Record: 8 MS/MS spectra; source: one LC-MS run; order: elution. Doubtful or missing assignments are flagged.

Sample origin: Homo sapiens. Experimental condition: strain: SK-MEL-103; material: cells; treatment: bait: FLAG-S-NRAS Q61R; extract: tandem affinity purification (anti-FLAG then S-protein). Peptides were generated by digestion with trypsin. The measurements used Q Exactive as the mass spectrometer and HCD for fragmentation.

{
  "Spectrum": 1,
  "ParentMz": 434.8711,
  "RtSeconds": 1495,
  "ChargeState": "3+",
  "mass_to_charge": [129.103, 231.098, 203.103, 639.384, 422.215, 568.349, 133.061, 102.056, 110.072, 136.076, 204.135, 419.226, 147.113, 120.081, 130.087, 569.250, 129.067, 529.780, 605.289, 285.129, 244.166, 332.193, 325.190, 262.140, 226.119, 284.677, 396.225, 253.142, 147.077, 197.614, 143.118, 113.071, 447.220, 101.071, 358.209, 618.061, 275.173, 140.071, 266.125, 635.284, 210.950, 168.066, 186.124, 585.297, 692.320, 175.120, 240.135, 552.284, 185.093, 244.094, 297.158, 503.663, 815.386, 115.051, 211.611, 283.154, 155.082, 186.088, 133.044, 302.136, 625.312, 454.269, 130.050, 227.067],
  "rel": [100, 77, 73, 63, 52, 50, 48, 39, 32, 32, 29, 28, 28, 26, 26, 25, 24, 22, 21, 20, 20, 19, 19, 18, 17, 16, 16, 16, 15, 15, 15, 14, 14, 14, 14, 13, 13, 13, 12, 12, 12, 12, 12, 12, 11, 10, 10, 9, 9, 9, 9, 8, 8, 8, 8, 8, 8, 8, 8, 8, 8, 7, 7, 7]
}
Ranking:
* HQGVM(ox)VGMGQKD (prob. 70%)
Fragment matches:
101.07  imm(Q)
110.07  imm(H)
211.61  b4++
262.14  y2
266.13  b2
285.13  b5++
422.22  b4
447.22  y4
569.25  b5
635.28  y6

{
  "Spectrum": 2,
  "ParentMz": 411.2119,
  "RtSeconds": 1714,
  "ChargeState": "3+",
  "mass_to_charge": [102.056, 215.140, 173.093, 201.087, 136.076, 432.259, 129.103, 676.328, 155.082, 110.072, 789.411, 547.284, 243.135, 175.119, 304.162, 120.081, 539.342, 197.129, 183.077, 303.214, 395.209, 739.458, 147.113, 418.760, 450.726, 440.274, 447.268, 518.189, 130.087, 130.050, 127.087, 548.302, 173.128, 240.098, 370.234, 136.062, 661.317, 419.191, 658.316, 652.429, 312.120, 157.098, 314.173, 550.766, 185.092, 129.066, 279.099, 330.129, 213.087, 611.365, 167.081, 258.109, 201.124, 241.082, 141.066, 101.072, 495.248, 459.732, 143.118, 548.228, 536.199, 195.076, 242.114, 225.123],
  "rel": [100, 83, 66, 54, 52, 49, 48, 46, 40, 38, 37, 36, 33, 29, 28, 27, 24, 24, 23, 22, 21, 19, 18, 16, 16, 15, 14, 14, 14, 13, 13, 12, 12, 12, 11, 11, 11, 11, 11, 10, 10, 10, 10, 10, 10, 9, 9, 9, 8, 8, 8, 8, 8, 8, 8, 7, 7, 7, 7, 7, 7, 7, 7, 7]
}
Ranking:
* LEAELEDERK (prob. 99%)
Termini: one end was not made by the enzyme
Fragment matches:
102.06  imm(E)
129.10  y1-H2O
130.09  y1-NH3
147.11  y1
215.14  a2
225.12  b2-H2O
243.14  b2
303.21  y2
312.12  internal EAE-H2O
314.17  b3
330.13  internal EAE
395.21  y6++
432.26  y3
450.73  y7-H2O++
459.73  y7++
495.25  y8++
547.28  y4
550.77  y9-H2O++
658.32  y5-H2O
676.33  y5
789.41  y6

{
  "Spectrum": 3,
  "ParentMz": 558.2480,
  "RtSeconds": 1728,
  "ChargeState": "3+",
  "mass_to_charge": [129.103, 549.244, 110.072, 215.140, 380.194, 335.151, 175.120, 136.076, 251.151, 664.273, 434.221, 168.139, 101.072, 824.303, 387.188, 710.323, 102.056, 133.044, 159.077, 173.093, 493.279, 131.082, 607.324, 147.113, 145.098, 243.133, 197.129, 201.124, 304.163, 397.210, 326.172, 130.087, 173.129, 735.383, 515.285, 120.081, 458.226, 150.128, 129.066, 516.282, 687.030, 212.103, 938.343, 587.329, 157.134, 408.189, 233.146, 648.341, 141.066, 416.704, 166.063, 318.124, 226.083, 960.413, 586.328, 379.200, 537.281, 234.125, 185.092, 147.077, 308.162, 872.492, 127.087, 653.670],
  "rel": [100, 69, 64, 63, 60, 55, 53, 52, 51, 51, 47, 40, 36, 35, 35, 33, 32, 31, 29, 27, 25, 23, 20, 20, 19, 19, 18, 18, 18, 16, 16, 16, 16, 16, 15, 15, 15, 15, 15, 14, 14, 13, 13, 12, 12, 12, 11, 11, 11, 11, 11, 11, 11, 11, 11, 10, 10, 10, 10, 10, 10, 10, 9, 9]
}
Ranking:
* LHEINQNC(cam)DDVC(cam)R (prob. 99%)
Termini: one end was not made by the enzyme
Fragment matches:
101.07  imm(Q)
102.06  imm(E)
110.07  imm(H)
133.04  imm(C(cam))
175.12  y1
251.15  b2
304.16  b5++
318.12  y2-NH3
335.15  y2
380.19  b3
416.70  b7-NH3++
434.22  y3
493.28  b4
549.24  y4
607.32  b5
664.27  y5
735.38  b6
824.30  y6
938.34  y7

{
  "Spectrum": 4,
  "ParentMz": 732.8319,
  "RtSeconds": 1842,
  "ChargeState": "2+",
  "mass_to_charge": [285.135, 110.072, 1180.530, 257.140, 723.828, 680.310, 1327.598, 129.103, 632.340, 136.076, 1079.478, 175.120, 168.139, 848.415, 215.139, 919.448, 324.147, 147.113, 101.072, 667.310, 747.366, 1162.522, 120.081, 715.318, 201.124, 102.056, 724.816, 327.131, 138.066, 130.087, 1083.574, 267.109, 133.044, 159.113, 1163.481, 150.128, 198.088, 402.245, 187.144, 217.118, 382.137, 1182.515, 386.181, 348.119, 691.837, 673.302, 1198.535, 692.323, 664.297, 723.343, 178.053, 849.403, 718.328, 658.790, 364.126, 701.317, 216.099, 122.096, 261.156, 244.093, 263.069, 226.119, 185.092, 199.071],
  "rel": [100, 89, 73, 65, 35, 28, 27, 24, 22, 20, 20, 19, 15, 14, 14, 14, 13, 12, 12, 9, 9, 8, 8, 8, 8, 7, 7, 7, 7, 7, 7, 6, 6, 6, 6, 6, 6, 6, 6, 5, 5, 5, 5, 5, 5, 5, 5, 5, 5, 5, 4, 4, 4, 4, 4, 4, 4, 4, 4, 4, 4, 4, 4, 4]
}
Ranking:
* HFTC(cam)ATDTENIR (prob. 99%)
Termini: one end was not made by the enzyme
Fragment matches:
102.06  imm(E)
110.07  imm(H)
120.08  imm(F)
133.04  imm(C(cam))
175.12  y1
216.10  internal EN-CO
244.09  internal EN
257.14  a2
285.14  b2
386.18  b3
402.25  y3
632.34  y5
664.30  y11++
723.83  prec-H2O++
747.37  y6
848.42  y7
919.45  y8
1079.48  y9
1162.52  y10-H2O
1180.53  y10
1327.60  y11

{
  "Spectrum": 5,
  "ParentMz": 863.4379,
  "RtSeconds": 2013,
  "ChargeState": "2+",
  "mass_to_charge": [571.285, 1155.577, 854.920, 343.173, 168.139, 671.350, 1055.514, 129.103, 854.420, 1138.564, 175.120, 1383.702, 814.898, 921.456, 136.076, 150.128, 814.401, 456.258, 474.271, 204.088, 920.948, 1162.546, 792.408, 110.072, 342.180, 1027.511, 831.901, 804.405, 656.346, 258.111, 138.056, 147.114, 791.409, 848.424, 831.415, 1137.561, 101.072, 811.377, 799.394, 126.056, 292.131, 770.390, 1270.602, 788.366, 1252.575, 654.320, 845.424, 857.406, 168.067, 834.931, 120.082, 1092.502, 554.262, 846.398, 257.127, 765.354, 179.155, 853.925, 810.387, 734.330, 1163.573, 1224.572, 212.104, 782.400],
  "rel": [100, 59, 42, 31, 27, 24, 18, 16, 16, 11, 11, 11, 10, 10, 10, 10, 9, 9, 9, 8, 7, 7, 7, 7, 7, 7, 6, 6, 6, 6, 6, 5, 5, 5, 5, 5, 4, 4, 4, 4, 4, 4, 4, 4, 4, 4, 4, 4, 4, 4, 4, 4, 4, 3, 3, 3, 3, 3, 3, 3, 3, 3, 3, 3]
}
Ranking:
* RADLN(deam)QGIGEPQSPSR (prob. 90%)
Fragment matches:
101.07  imm(Q)
175.12  y1
342.18  y3-NH3
343.17  b3
456.26  b4
554.26  b5-NH3
571.29  b5
654.32  y6-NH3
671.35  y6
854.42  prec-H2O++
854.92  prec-NH3++
857.41  y8
1027.51  y10
1055.51  b10
1137.56  y11-H2O
1155.58  y11
1270.60  y12
1383.70  y13

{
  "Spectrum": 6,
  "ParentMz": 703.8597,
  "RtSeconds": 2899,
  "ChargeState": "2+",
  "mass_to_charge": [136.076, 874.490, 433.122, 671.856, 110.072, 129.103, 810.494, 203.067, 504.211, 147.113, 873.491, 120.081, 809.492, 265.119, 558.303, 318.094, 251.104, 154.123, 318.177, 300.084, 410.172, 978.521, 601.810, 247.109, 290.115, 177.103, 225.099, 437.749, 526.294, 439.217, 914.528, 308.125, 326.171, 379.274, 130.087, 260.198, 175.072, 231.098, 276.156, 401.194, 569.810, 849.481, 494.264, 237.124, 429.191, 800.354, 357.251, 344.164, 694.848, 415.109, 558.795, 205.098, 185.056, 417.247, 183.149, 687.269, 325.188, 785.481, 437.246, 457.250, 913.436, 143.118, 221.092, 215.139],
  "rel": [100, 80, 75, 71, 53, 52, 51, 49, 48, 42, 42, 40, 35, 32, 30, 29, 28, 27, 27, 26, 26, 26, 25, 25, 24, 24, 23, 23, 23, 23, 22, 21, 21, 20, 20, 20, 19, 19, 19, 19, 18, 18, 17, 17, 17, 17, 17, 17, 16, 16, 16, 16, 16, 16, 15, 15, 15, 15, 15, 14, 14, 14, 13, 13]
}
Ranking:
* GFSHEEILSM(ox)LK (prob. 99%)
Termini: one end was not made by the enzyme
Fragment matches:
110.07  imm(H)
120.08  imm(F)
129.10  y1-H2O
130.09  y1-NH3
147.11  y1
177.10  a2
205.10  b2
260.20  y2
401.19  a4
429.19  b4
494.26  y4
526.29  y9-CH4SO++
558.30  y9++
569.81  y10-CH4SO++
601.81  y10++
671.86  prec-CH4SO++
687.27  b6
694.85  prec-H2O++
785.48  y7-CH4SO
800.35  b7
849.48  y7
913.44  b8
914.53  y8-CH4SO
978.52  y8

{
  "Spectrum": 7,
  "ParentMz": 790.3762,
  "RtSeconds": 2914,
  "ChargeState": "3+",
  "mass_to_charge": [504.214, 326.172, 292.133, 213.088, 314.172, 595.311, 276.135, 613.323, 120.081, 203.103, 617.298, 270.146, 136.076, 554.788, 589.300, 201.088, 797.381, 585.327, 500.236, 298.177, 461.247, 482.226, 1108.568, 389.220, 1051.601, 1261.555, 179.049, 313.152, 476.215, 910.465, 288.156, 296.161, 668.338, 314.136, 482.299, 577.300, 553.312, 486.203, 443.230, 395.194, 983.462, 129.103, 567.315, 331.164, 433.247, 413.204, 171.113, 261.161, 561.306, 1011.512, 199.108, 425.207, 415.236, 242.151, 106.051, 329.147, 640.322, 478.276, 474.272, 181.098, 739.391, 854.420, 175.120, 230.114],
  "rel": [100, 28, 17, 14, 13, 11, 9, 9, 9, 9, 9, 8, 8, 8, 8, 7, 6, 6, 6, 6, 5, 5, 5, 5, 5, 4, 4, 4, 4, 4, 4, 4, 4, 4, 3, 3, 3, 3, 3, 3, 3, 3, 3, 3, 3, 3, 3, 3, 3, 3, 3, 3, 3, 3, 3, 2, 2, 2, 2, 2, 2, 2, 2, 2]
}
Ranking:
* IQNHFVDEYDPTIEDSYRK (prob. 99%)
Termini: one end was not made by the enzyme
Fragment matches:
120.08  imm(F)
129.10  y1-H2O
136.08  imm(Y)
242.15  b2
553.31  y4
554.79  y9++
640.32  b5
668.34  y5
739.39  b6
797.38  y6
854.42  b7
910.47  y7
983.46  b8
1011.51  y8
1108.57  y9
1261.56  b10

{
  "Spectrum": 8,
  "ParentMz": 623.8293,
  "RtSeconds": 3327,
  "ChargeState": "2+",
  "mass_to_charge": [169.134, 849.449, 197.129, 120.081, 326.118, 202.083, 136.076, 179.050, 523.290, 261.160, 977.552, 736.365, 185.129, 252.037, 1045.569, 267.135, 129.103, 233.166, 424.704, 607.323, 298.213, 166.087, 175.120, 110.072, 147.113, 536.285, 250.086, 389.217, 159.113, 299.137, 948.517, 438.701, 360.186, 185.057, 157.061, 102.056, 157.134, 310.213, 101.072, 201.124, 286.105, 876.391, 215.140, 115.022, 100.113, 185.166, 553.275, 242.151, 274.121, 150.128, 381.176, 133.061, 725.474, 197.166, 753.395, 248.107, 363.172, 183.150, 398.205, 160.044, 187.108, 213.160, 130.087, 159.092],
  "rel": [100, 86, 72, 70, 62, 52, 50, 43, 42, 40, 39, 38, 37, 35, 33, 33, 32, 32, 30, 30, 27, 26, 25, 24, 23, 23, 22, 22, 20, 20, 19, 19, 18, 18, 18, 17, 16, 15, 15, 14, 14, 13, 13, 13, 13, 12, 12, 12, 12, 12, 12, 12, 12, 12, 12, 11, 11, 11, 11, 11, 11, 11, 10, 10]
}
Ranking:
* SNPVLEAFGNAK (prob. 99%)
Termini: one end was not made by the enzyme
Fragment matches:
102.06  imm(E)
120.08  imm(F)
129.10  y1-H2O
130.09  y1-NH3
147.11  y1
185.06  b2-NH3
201.12  y2-NH3
202.08  b2
299.14  b3
310.21  internal PVL
381.18  b4-NH3
389.22  y4
398.21  b4
523.29  y10++
536.29  y5
607.32  y6
736.37  y7
849.45  y8
948.52  y9
1045.57  y10